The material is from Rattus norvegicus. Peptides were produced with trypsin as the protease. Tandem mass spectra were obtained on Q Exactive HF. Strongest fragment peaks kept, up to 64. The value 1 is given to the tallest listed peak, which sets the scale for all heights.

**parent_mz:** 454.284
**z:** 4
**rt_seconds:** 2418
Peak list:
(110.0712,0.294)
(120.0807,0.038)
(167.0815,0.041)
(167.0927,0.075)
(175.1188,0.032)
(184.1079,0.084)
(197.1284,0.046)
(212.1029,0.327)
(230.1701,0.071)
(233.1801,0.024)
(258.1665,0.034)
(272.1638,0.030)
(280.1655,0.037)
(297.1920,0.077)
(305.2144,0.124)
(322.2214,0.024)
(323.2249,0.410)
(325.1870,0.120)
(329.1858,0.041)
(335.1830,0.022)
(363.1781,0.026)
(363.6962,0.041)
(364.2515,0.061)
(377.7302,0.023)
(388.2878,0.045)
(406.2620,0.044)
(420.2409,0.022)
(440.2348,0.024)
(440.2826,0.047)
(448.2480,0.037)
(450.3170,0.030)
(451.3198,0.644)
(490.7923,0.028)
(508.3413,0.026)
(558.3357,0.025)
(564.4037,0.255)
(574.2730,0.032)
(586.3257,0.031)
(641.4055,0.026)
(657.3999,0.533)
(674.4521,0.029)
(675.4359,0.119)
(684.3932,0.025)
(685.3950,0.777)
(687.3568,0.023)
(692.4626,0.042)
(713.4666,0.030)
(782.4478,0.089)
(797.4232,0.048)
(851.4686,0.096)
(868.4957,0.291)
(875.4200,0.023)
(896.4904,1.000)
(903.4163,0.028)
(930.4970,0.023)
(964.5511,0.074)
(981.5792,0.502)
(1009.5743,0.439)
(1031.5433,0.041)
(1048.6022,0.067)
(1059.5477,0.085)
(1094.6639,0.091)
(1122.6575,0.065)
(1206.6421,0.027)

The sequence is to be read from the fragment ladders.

Neutral precursor mass: 1813.107 Da, from m/z 454.284 at charge 4+.

y ladder, starting at 19.018 for water plus a proton, read from the C-terminus:
y1 451.3198: +432.3020 = K(+304.21)
y2 564.4037: +113.0839 = L/I
y3 692.4626: +128.0589 = Q
Step from the final y ion to the whole peptide (MH+): 1121.65 = an open gap

From the N-terminus, the b series, with one proton (1.007) as its origin:
b? 685.3950: +684.3877 = an open gap
b? 782.4478: +97.0528 = P
b? 896.4904: +114.0426 = N
b? 1009.5743: +113.0839 = L/I
b? 1122.6575: +113.0832 = L/I
From the final b ion to the full peptide (MH+, water subtracted): 673.45 = an open gap

These singly charged ions give only part of the sequence: <684.3877>PNLLQLK(+304.21). I and L are not distinguished.

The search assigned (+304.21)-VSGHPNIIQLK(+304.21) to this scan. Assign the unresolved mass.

684.3877 Da is (+304.21)-VSGH, whose residues add up to 684.388.
The peptide's calculated mass is 1813.107 Da.

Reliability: almost certain, 99%
Explained peaks:
451.32  y1
564.40  y2
692.46  y3
685.40  b4
782.45  b5
896.49  b6
1009.57  b7
1122.66  b8
674.45  y3-H2O
675.44  y3-NH3
440.23  b6-NH3 2+
657.40  a4
868.50  a6
981.58  a7
1094.66  a8
184.11  internal-PN-CO
212.10  internal-PN
325.19  internal-PNI
110.07  immonium H
305.21  cleaved tag